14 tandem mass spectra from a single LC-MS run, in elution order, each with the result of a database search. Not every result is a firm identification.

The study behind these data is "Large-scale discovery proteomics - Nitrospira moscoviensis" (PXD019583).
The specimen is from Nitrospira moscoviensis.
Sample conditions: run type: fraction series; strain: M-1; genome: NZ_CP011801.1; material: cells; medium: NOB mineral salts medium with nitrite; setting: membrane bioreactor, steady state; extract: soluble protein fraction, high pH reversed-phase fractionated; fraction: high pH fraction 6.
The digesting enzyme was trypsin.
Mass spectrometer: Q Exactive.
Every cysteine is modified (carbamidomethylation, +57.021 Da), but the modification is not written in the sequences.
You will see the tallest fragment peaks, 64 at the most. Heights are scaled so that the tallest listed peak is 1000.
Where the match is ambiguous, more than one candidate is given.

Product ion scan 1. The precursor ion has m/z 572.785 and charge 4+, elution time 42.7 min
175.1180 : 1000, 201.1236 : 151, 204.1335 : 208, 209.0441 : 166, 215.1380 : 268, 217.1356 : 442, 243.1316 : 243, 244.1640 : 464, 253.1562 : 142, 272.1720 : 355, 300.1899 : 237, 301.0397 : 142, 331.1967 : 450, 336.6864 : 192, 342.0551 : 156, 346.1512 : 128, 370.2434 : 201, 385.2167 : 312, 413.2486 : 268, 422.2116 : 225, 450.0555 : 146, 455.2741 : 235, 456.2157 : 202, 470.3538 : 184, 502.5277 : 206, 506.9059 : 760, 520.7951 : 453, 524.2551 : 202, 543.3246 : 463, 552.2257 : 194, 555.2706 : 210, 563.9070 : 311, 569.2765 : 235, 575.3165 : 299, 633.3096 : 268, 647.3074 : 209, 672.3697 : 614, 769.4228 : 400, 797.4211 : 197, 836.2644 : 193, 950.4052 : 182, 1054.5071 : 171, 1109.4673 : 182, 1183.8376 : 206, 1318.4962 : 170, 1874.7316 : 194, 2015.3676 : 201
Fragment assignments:
m/z 331.1967: y3
m/z 575.3165: y5
m/z 672.3697: y6
m/z 336.6864: y6^2
m/z 769.4228: y7
m/z 385.2167: y7^2
m/z 456.2157: b4
m/z 1054.5071: b10
m/z 506.9059: b14^3
m/z 569.2765: b11-H2O^2
Top hit: RPSDFSGLHGTHEPPPPFPSK via the M+1 peak
Assignment confidence: 90%

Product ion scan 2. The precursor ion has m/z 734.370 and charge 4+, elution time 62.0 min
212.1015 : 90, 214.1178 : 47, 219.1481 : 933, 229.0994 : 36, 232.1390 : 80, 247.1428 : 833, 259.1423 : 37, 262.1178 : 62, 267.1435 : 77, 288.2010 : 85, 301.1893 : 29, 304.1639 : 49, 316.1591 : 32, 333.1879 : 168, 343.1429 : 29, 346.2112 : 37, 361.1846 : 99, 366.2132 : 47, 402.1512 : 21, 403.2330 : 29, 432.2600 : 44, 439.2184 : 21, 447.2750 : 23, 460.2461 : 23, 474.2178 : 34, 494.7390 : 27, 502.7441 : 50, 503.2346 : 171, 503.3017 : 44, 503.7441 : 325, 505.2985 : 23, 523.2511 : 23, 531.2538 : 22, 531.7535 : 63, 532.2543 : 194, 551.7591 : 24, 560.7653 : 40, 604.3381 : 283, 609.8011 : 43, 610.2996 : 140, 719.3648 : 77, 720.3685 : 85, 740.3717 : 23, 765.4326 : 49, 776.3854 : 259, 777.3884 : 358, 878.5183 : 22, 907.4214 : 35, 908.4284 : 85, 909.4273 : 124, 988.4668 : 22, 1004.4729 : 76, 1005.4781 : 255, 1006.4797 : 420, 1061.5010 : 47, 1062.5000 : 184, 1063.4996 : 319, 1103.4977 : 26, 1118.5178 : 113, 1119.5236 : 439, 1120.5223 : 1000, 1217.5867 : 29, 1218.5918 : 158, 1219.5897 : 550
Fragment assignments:
m/z 288.2010: y2
m/z 765.4326: y6
m/z 878.5183: y7
m/z 740.3717: b7
m/z 439.2184: b8^2
Top hit: HGVMTTIHSYTNDQQLLDLPHKDLR via the M+2 peak
Assignment confidence: 60%
Runners-up: HGVMTTIHSYTN(+0.98)DQQLLDLPHKDLR via the M+1 peak, probability 10%
A deamidated peptide is hard to tell from a heavier isotope of the unmodified one.

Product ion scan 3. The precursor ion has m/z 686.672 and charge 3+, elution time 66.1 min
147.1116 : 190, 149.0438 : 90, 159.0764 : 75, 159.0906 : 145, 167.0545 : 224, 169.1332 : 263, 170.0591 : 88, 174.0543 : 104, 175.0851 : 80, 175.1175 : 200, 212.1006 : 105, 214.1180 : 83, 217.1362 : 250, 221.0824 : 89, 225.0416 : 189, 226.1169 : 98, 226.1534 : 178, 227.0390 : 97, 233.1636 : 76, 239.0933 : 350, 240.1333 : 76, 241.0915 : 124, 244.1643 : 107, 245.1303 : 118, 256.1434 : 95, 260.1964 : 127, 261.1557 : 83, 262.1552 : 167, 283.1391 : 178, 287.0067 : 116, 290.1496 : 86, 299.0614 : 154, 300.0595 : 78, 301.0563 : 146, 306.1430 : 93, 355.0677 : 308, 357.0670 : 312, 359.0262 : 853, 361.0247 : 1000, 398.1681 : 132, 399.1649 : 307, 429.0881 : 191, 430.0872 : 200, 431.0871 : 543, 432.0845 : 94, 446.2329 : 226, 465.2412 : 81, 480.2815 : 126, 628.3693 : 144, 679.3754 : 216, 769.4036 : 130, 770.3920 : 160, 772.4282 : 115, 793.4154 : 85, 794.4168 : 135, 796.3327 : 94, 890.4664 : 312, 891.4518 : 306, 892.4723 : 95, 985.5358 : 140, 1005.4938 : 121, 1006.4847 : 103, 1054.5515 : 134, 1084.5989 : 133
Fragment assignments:
m/z 147.1116: y1
m/z 260.1964: y2
m/z 480.2815: y4
m/z 679.3754: y6
m/z 794.4168: y7
m/z 891.4518: y8
m/z 446.2329: y8^2
m/z 1006.4847: y9
m/z 245.1303: b2
m/z 769.4036: b7
m/z 217.1362: a2
m/z 159.0906: immonium W
Top hit: LMKPNANPWDPN(+0.98)AQGYLK
Assignment confidence: 80%
Runners-up: LMKPNAN(+0.98)PWDPNAQGYLK, probability 5%
The peaks do not settle the modification site.

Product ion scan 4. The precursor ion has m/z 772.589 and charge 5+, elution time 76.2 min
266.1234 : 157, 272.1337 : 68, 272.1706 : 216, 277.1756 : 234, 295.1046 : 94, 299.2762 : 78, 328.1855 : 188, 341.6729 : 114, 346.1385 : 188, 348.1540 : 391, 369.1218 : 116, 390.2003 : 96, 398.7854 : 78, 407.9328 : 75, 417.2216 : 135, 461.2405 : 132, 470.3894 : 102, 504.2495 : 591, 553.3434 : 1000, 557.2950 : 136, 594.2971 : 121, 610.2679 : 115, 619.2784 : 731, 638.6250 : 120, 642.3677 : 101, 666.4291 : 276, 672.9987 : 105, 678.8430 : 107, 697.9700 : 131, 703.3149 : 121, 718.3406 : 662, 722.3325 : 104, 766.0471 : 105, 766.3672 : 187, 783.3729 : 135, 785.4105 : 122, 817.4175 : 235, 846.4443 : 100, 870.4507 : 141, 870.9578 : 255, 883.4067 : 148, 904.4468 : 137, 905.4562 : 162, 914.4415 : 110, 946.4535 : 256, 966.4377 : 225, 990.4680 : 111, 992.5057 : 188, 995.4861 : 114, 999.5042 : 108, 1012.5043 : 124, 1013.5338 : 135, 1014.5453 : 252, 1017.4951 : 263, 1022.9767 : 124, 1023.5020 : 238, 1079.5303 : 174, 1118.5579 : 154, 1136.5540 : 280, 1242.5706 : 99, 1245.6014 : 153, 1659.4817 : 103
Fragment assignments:
m/z 417.2216: y3
m/z 504.2495: y4
m/z 619.2784: y5
m/z 718.3406: y6
m/z 817.4175: y7
m/z 946.4535: y8
m/z 1017.4951: y9
m/z 1245.6014: y11
m/z 785.4105: y14^2
m/z 266.1234: b2
m/z 272.1337: y2-NH3
m/z 678.8430: y12-NH3^2
m/z 966.4377: b18-NH3^2
m/z 1022.9767: b19-NH3^2
m/z 1079.5303: b20-NH3^2
m/z 1136.5540: b21-NH3^2
m/z 328.1855: EVV internal
Top hit: QHPEVHGVAMVHHETTTGLLNPVKDIAEVVDSQNR via the M+1 peak
Assignment confidence: 80%
Runners-up: QHPEVHGVAMVHHETTTGLLN(+0.98)PVKDIAEVVDSQNR, probability 10%
A deamidated peptide is hard to tell from a heavier isotope of the unmodified one.

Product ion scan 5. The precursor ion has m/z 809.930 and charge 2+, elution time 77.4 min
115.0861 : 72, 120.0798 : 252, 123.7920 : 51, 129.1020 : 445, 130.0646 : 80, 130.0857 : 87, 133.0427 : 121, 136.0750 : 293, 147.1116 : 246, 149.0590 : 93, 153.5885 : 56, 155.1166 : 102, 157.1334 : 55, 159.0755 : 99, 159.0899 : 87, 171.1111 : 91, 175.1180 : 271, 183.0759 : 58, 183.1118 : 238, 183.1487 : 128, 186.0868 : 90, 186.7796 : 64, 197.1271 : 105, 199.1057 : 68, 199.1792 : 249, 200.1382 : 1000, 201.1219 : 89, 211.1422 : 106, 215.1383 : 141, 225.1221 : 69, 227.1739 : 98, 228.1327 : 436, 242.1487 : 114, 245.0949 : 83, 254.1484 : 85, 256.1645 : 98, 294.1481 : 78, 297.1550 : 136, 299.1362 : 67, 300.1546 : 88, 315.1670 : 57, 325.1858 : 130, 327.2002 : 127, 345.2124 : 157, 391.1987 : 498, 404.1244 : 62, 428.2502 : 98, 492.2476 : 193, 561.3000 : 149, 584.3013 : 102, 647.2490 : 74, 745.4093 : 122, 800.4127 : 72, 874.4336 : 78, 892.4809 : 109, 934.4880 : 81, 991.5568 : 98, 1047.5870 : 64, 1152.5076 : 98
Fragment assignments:
m/z 147.1116: y1
m/z 294.1481: y2
m/z 391.1987: y3
m/z 492.2476: y4
m/z 934.4880: y8
m/z 1047.5870: y9
m/z 228.1327: b2
m/z 315.1670: b3
m/z 129.1020: y1-H2O
m/z 130.0857: y1-NH3
m/z 327.2002: y3-CH4SO
m/z 428.2502: y4-CH4SO
m/z 297.1550: b3-H2O
m/z 200.1382: a2
m/z 800.4127: p-H2O^2
Top hit: NISAGQLTDLLTPM(+15.99)K via the M+1 peak
Assignment confidence: 99%

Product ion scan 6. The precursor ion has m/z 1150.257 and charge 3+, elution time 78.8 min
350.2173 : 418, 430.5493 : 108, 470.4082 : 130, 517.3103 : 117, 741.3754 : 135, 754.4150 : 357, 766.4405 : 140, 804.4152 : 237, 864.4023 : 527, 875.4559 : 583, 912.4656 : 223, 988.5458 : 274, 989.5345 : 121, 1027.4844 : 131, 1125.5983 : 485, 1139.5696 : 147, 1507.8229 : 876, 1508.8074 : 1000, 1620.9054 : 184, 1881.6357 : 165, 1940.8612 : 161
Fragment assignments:
m/z 517.3103: y4
m/z 804.4152: y7
m/z 875.4559: y8
m/z 988.5458: y9
m/z 1125.5983: y10
m/z 1507.8229: y14
m/z 754.4150: y14^2
m/z 1620.9054: y15
m/z 350.2173: b3
m/z 912.4656: b8
m/z 864.4023: b16^2
Top hit: LVHPNDHVNLGQSSNDVIPTAIHIAASETIQR via the M+2 peak
Assignment confidence: 70%
Runners-up: LVHPNDHVN(+0.98)LGQSSNDVIPTAIHIAASETIQR via the M+1 peak, probability 15%
A deamidated peptide is hard to tell from a heavier isotope of the unmodified one.

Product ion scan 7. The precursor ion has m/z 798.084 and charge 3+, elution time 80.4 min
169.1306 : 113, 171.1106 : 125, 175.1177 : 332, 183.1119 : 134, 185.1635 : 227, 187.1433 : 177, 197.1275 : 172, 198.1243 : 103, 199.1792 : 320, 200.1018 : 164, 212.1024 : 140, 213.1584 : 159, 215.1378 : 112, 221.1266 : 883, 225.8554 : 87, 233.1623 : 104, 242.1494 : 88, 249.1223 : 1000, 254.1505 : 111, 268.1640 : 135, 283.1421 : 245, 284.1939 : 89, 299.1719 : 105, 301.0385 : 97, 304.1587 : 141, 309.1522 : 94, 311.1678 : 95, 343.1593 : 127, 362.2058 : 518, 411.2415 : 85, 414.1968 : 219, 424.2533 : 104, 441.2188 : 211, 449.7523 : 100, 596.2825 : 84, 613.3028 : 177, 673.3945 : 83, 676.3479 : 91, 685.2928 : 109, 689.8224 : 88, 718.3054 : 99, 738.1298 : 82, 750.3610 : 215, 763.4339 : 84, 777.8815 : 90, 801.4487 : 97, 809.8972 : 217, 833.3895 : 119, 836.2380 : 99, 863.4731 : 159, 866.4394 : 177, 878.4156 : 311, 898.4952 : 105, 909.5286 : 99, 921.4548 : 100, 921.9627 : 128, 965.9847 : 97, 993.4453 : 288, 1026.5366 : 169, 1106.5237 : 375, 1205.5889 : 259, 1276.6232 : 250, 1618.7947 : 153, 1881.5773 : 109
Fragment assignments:
m/z 175.1177: y1
m/z 304.1587: y2
m/z 441.2188: y3
m/z 613.3028: y5
m/z 750.3610: y6
m/z 878.4156: y7
m/z 993.4453: y8
m/z 1106.5237: y9
m/z 1205.5889: y10
m/z 1276.6232: y11
m/z 1618.7947: y15
m/z 809.8972: y15^2
m/z 866.4394: y16^2
m/z 965.9847: y18^2
m/z 249.1223: b2
m/z 362.2058: b3
m/z 921.4548: y17-H2O^2
m/z 921.9627: y17-NH3^2
m/z 221.1266: a2
m/z 171.1106: VA internal
m/z 185.1635: LV-CO internal
m/z 200.1018: AQ internal
m/z 213.1584: LV internal
m/z 242.1494: QI internal
m/z 284.1939: LVA internal
m/z 299.1719: VAQ internal
m/z 343.1593: IGGD internal
Top hit: TFLVAQIGGDLAVIDQHTAHER via the M+1 peak
Assignment confidence: 99%

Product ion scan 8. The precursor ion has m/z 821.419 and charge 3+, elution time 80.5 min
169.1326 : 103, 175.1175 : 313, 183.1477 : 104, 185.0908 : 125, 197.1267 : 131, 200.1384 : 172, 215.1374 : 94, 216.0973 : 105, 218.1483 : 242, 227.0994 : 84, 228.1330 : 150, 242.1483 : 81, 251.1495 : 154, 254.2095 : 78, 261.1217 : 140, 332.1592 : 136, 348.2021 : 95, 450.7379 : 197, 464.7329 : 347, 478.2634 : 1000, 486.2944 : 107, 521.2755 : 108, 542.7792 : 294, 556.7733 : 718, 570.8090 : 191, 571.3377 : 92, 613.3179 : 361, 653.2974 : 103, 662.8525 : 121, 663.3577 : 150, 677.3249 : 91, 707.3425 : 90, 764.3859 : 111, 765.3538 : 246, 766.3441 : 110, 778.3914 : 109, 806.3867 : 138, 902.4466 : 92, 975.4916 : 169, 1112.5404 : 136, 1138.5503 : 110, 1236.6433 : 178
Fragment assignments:
m/z 218.1483: y2
m/z 478.2634: y4
m/z 1236.6433: y12
m/z 185.0908: b2
m/z 765.3538: b7
m/z 975.4916: b9
m/z 1112.5404: b10
m/z 556.7733: b10^2
m/z 613.3179: b11^2
m/z 662.8525: b12^2
m/z 200.1384: y2-H2O
m/z 169.1326: VP-CO internal
m/z 197.1267: VP internal
m/z 251.1495: LH internal
m/z 261.1217: PY internal
m/z 332.1592: PYA internal
m/z 348.2021: PLH internal
m/z 663.3577: b12^2 13C
Top hit: PSPPDRDPLHIVMAASEAVPYAK via the M+1 peak
Assignment confidence: 90%

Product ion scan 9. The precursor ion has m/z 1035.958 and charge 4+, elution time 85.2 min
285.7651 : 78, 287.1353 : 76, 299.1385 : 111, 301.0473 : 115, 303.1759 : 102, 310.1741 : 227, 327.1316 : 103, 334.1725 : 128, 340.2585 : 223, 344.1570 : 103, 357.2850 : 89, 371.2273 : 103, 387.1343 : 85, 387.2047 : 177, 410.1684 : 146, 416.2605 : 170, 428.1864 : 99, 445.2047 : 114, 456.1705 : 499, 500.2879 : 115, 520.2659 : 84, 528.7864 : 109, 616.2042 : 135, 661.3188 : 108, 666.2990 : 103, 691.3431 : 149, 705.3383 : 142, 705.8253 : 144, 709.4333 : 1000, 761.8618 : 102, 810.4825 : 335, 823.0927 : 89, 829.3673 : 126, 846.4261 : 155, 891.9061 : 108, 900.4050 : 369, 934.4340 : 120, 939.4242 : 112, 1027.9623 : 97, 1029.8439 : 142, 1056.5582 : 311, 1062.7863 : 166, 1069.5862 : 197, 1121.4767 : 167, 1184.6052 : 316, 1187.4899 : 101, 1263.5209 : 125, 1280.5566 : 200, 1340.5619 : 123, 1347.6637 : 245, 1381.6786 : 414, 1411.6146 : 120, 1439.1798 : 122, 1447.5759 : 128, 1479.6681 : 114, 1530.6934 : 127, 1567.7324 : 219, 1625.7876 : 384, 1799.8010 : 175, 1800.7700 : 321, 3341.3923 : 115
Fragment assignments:
m/z 310.1741: y2
m/z 661.3188: y5
m/z 1280.5566: y10
m/z 1530.6934: y12
m/z 1799.8010: y15
m/z 900.4050: y15^2
m/z 340.2585: b3
m/z 500.2879: b4
m/z 1263.5209: y10-NH3
Top hit: LLLCPENDPHSCALYYYTEPGDHIGFHYDTSYYK via the M+2 peak
Assignment confidence: 55%

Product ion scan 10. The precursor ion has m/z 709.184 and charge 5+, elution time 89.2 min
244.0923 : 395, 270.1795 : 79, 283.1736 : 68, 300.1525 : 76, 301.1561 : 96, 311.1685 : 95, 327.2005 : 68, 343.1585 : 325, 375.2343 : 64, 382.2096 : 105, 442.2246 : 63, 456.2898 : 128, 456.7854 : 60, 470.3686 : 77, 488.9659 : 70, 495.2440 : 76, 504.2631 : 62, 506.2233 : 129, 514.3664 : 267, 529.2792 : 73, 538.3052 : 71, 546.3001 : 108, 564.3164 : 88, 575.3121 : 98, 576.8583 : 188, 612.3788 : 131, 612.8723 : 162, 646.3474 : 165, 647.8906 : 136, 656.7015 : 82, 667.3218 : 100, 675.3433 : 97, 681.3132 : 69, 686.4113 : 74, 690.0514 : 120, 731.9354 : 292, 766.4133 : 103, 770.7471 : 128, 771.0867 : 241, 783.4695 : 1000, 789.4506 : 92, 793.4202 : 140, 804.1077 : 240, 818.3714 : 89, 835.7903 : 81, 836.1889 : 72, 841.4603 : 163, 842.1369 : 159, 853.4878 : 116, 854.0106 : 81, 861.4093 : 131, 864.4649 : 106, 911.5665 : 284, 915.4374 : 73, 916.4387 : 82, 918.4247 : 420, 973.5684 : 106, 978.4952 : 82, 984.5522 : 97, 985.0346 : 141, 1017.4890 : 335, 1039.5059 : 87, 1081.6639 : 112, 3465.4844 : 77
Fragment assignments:
m/z 514.3664: y4
m/z 686.4113: y6
m/z 783.4695: y7
m/z 911.5665: y8
m/z 456.2898: y8^2
m/z 1081.6639: y10
m/z 576.8583: y11^2
m/z 612.3788: y12^2
m/z 647.8906: y13^2
m/z 731.9354: y15^2
m/z 789.4506: y16^2
m/z 853.4878: y17^2
m/z 984.5522: y19^2
m/z 656.7015: y19^3
m/z 770.7471: y22^3
m/z 841.4603: y24^3
m/z 546.3001: b5
m/z 675.3433: b6
m/z 861.4093: b8
m/z 918.4247: b9
m/z 1017.4890: b10
m/z 529.2792: b5-NH3
m/z 244.0923: NE internal
m/z 270.1795: GVL internal
m/z 283.1736: KPG internal
m/z 311.1685: PAAA internal
m/z 327.2005: LVN internal
m/z 343.1585: VNE internal
m/z 442.2246: VNEV internal
m/z 506.2233: FDKD internal
m/z 771.0867: y22^3 13C
Top hit: KFGVNEGEGVLVNEVFDKDPAAAAGIKPGDIIIR via the M+3 peak
Assignment confidence: 85%
Runners-up: KFGVNEGEGVLVN(+0.98)EVFDKDPAAAAGIKPGDIIIR via the M+2 peak, probability 15%
A deamidated peptide is hard to tell from a heavier isotope of the unmodified one.

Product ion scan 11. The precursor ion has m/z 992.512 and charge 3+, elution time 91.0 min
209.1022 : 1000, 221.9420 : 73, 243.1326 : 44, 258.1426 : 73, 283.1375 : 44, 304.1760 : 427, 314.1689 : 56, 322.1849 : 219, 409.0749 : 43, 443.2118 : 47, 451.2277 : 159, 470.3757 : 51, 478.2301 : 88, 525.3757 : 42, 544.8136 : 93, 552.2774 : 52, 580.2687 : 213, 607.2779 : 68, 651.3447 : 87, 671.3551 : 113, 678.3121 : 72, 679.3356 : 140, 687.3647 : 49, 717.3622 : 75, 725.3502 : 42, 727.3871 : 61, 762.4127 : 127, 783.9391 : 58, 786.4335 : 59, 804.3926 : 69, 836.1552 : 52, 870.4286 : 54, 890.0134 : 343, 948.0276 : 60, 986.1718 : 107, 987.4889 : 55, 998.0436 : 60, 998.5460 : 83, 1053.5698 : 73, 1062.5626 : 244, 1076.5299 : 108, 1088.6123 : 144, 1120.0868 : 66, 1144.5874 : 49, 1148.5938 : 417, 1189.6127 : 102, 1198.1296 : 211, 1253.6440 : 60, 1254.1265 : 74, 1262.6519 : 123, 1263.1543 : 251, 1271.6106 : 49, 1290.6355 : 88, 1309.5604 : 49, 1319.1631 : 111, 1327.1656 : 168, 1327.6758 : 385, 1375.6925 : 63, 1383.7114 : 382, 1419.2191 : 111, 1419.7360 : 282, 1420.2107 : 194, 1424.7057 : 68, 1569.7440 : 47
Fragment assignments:
m/z 762.4127: y6
m/z 1088.6123: y9
m/z 544.8136: y9^2
m/z 727.3871: y12^2
m/z 783.9391: y13^2
m/z 890.0134: y15^2
m/z 998.0436: y17^2
m/z 1062.5626: y18^2
m/z 1120.0868: y19^2
m/z 1148.5938: y20^2
m/z 1198.1296: y21^2
m/z 1262.6519: y22^2
m/z 1327.1656: y23^2
m/z 1383.7114: y24^2
m/z 1419.2191: y25^2
m/z 209.1022: b2
m/z 322.1849: b3
m/z 451.2277: b4
m/z 580.2687: b5
m/z 679.3356: b6
m/z 1053.5698: y18-H2O^2
m/z 1189.6127: y21-NH3^2
m/z 1253.6440: y22-H2O^2
m/z 1254.1265: y22-NH3^2
m/z 304.1760: b3-H2O
m/z 1327.6758: b24-NH3^2
m/z 552.2774: a5
m/z 651.3447: a6
m/z 986.1718: p-H2O^3
m/z 243.1326: LE internal
m/z 314.1689: ALE internal
m/z 443.2118: ALEE internal
m/z 998.5460: y17^2 13C
m/z 1263.1543: y22^2 13C
Top hit: HALEEVGDETDIVLIHDAVRPFLTER via the M+1 peak
Assignment confidence: 99%

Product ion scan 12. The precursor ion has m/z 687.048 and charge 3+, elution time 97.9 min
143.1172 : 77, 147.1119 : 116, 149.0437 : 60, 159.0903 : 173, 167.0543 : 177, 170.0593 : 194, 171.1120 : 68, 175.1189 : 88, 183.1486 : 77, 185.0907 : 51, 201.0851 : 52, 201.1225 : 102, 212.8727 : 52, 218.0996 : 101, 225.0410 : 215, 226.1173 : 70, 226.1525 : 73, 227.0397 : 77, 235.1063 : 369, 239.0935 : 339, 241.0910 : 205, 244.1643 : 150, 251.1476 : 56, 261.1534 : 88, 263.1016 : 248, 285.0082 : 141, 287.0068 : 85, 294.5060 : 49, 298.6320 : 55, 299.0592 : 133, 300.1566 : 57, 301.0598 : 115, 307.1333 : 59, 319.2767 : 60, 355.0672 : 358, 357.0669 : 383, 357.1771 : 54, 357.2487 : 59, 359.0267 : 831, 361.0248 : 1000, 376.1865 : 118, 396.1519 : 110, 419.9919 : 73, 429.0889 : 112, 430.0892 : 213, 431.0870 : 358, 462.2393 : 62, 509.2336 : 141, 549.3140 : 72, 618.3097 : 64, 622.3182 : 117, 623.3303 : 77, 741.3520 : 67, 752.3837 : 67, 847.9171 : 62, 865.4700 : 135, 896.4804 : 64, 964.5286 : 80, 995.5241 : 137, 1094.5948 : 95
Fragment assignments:
m/z 147.1119: y1
m/z 244.1643: y2
m/z 357.2487: y3
m/z 752.3837: y6
m/z 865.4700: y7
m/z 964.5286: y8
m/z 263.1016: b2
m/z 376.1865: b3
m/z 995.5241: b9
m/z 1094.5948: b10
m/z 226.1525: y2-H2O
m/z 235.1063: a2
Top hit: DFLLQHGIAVVIEEHLPK via the M+1 peak
Assignment confidence: 99%

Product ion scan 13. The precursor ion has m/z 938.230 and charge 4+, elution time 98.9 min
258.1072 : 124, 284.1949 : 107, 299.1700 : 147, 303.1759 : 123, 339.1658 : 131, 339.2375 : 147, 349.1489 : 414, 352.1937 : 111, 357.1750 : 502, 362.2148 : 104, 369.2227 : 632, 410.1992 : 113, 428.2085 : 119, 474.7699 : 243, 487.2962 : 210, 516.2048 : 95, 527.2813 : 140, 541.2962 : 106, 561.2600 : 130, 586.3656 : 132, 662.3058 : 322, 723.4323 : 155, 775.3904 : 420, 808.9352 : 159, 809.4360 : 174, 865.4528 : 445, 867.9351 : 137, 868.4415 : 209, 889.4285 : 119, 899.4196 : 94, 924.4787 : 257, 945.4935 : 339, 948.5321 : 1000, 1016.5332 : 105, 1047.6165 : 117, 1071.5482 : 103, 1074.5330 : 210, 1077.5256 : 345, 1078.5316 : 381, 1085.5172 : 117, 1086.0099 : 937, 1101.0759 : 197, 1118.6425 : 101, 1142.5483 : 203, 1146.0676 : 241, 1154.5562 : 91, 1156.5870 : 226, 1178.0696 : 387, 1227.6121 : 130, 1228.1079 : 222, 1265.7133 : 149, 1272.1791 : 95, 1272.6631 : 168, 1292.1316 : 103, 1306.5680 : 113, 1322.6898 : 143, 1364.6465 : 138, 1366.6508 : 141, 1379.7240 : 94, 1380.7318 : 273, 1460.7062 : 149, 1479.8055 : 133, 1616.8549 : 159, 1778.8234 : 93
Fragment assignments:
m/z 487.2962: y5
m/z 586.3656: y6
m/z 723.4323: y7
m/z 362.2148: y7^2
m/z 948.5321: y9
m/z 474.7699: y9^2
m/z 1047.6165: y10
m/z 1118.6425: y11
m/z 1265.7133: y12
m/z 1380.7318: y13
m/z 1479.8055: y14
m/z 1616.8549: y15
m/z 808.9352: y15^2
m/z 1101.0759: y21^2
m/z 1272.1791: y24^2
m/z 1322.6898: y25^2
m/z 349.1489: b3
m/z 1156.5870: y22-NH3^2
m/z 299.1700: LQG internal
m/z 339.1658: LNE-H2O internal
m/z 357.1750: LNE internal
m/z 809.4360: y15^2 13C
Top hit: GQYLNEGTQLTTLQGIDEAVHVDFAVPQHVAAGLR via the M+2 peak
Assignment confidence: 85%

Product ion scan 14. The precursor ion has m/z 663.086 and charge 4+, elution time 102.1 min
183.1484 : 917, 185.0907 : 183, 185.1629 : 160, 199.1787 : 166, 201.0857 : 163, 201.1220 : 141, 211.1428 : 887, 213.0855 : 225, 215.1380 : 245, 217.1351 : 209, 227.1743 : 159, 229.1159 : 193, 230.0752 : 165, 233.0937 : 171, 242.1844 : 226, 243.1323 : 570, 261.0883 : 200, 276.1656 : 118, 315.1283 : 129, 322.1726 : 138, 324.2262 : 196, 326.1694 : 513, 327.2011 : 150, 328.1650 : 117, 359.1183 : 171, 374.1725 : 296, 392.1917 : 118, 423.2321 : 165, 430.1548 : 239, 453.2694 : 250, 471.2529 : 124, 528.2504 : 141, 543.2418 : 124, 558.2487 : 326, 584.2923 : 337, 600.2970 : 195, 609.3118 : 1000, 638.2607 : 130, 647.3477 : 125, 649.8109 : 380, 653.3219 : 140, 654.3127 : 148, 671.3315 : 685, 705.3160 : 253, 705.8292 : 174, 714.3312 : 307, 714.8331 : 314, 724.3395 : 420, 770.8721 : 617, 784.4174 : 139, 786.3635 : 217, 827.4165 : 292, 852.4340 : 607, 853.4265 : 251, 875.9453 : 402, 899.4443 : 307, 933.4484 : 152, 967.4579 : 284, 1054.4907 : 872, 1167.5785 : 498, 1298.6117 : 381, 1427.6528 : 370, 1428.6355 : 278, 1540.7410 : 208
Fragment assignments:
m/z 276.1656: y2
m/z 423.2321: y3
m/z 609.3118: y4
m/z 724.3395: y5
m/z 852.4340: y6
m/z 967.4579: y7
m/z 1054.4907: y8
m/z 1167.5785: y9
m/z 584.2923: y9^2
m/z 1298.6117: y10
m/z 649.8109: y10^2
m/z 1427.6528: y11
m/z 714.3312: y11^2
m/z 1540.7410: y12
m/z 770.8721: y12^2
m/z 827.4165: y13^2
m/z 875.9453: y14^2
m/z 933.4484: y15^2
m/z 242.1844: b2
m/z 471.2529: b4
m/z 600.2970: b5
m/z 671.3315: b6
m/z 784.4174: b7
m/z 899.4443: b8
m/z 653.3219: b6-H2O
m/z 654.3127: b6-NH3
m/z 183.1484: PL-CO internal
m/z 185.0907: DP-CO internal
m/z 199.1787: LI-CO internal
m/z 201.0857: EA internal
m/z 201.1220: LS internal
m/z 211.1428: PL internal
m/z 213.0855: DP internal
m/z 215.1380: IE-CO internal
m/z 227.1743: LI internal
m/z 229.1159: ID internal
m/z 230.0752: NN(+0.98) internal
m/z 233.0937: EM-CO internal
m/z 243.1323: IE internal
m/z 261.0883: EM internal
m/z 324.2262: PLI internal
m/z 326.1694: IDP internal
m/z 359.1183: NN(+0.98)E internal
m/z 374.1725: IEM internal
m/z 430.1548: NN(+0.98)EA internal
m/z 453.2694: PLIE internal
m/z 714.8331: y11^2 13C
Top hit: IKNN(+0.98)EAIDPLIEMLSDKDWFTR
Assignment confidence: 60%
Runners-up: IKN(+0.98)NEAIDPLIEMLSDKDWFTR, probability 40%
The peaks do not settle the modification site.